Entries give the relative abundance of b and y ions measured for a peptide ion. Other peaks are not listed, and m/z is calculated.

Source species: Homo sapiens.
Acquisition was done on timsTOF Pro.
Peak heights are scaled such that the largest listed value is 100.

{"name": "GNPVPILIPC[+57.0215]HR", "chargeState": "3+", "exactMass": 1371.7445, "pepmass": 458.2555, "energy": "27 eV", "mz": [269.124, 285.134, 312.178, 368.193, 454.760, 472.209, 503.287, 569.261, 578.330, 682.345, 691.414, 795.429, 908.513, 1005.566], "RelativeIntensity": [64, 31, 17, 15, 17, 35, 16, 100, 27, 72, 12, 50, 14, 25], "ion": ["b3", "y4++", "y2", "b4", "y7++", "y3", "y8++", "y4", "b6", "y5", "b7", "y6", "y7", "y8"]}

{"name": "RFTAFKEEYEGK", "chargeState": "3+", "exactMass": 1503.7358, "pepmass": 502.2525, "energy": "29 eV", "mz": [304.177, 333.177, 405.224, 441.714, 476.262, 496.240, 505.259, 515.248, 623.330, 625.283, 751.425, 754.325, 880.468, 882.420, 1009.510], "RelativeIntensity": [46, 27, 62, 49, 100, 34, 50, 29, 46, 38, 68, 46, 15, 31, 18], "ion": ["b2", "y3", "b3", "y7++", "b4", "y4", "b8++", "y8++", "b5", "y5", "b6", "y6", "b7", "y7", "b8"]}

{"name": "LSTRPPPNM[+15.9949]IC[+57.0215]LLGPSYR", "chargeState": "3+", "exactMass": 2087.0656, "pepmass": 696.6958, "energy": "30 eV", "mz": [432.240, 458.272, 483.247, 505.758, 522.267, 555.325, 562.300, 579.289, 613.307, 642.315, 692.373, 698.857, 755.399, 767.381, 783.910, 805.457, 815.908, 863.473, 965.487, 987.998, 1010.509, 1078.571, 1123.593], "RelativeIntensity": [46, 93, 96, 82, 93, 35, 38, 100, 60, 99, 97, 86, 54, 42, 26, 67, 55, 11, 43, 57, 26, 44, 29], "ion": ["b8++", "b4", "y8++", "b9++", "y4", "b5", "b10++", "y5", "y10++", "b11++", "y6", "b12++", "b13++", "y13++", "b14++", "y7", "y14++", "b8", "y8", "y17++", "b9", "y9", "b10"]}

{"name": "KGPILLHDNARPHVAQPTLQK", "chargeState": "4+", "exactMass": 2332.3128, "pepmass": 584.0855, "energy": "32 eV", "mz": [245.155, 275.171, 293.682, 388.255, 396.261, 489.303, 509.345, 511.293, 586.356, 608.352, 622.429, 656.878, 673.389, 714.414, 725.407, 730.410, 759.488, 774.942, 785.452, 787.924, 810.460, 856.453, 874.489, 874.515, 884.520, 912.995, 969.537, 973.540, 1021.579, 1030.082, 1118.632, 1274.733], "RelativeIntensity": [32, 48, 84, 32, 16, 44, 41, 52, 100, 50, 32, 16, 32, 16, 39, 84, 32, 59, 26, 41, 84, 31, 56, 46, 14, 30, 47, 68, 31, 29, 40, 18], "ion": ["y4++", "y2", "y5++", "y3", "b4", "y4", "b5", "y9++", "y5", "b11++", "b6", "b12++", "y12++", "y6", "b13++", "y13++", "b7", "b14++", "y7", "y14++", "b15++", "y15++", "b16++", "b8", "y8", "y16++", "y17++", "b18++", "y9", "b19++", "y10", "y11"]}

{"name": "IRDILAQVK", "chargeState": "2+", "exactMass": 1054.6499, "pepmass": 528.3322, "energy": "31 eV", "mz": [246.181, 374.240, 385.219, 498.303, 611.388, 671.445, 682.425, 786.472, 810.483, 909.552], "RelativeIntensity": [61, 33, 47, 100, 37, 22, 55, 18, 24, 7], "ion": ["y2", "y3", "b3", "b4", "b5", "y6", "b6", "y7", "b7", "b8"]}

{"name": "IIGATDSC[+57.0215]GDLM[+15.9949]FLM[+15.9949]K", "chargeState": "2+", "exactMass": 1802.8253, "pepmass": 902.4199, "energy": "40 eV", "mz": [227.175, 284.197, 294.148, 355.234, 407.232, 456.282, 554.301, 571.309, 658.341, 701.336, 814.420, 818.371, 875.393, 929.447, 986.469, 990.420, 1103.504, 1146.499, 1233.531, 1250.539, 1348.558, 1449.606, 1510.692, 1577.664], "RelativeIntensity": [38, 51, 90, 75, 67, 53, 100, 55, 82, 88, 46, 21, 43, 63, 71, 8, 9, 59, 9, 22, 29, 53, 19, 19], "ion": ["b2", "b3", "y2", "b4", "y3", "b5", "y4", "b6", "b7", "y5", "y6", "b8", "b9", "y7", "y8", "b10", "b11", "y9", "y10", "b12", "y11", "y12", "b14", "y14"]}

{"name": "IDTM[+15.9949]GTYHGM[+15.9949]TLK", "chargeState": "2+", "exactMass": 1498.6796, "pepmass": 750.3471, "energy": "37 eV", "mz": [260.197, 330.166, 361.245, 477.201, 508.280, 565.301, 635.271, 702.360, 798.334, 865.424, 935.393, 966.471, 992.414, 1023.493, 1271.576], "RelativeIntensity": [65, 100, 12, 66, 45, 99, 11, 44, 65, 58, 48, 38, 31, 48, 12], "ion": ["y2", "b3", "y3", "b4", "y4", "y5", "b6", "y6", "b7", "y7", "b8", "y8", "b9", "y9", "y11"]}

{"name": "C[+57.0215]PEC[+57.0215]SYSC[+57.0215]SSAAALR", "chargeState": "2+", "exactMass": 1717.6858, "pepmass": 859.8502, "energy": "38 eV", "mz": [387.133, 547.164, 588.346, 634.196, 675.378, 797.259, 835.409, 922.441, 1085.504, 1131.354, 1172.536, 1332.567], "RelativeIntensity": [90, 50, 56, 59, 65, 100, 33, 28, 65, 61, 82, 11], "ion": ["b3", "b4", "y6", "b5", "y7", "b6", "y8", "y9", "y10", "b9", "y11", "y12"]}

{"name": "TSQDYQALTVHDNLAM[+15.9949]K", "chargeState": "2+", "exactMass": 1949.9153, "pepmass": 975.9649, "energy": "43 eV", "mz": [189.087, 294.148, 317.146, 365.185, 432.173, 478.269, 592.312, 595.236, 707.339, 723.294, 794.332, 844.398, 907.416, 943.467, 1008.463, 1044.514, 1157.598, 1228.635, 1244.591], "RelativeIntensity": [100, 60, 56, 95, 32, 67, 54, 67, 31, 55, 32, 40, 36, 49, 85, 57, 62, 39, 13], "ion": ["b2", "y2", "b3", "y3", "b4", "y4", "y5", "b5", "y6", "b6", "b7", "y7", "b8", "y8", "b9", "y9", "y10", "y11", "b11"]}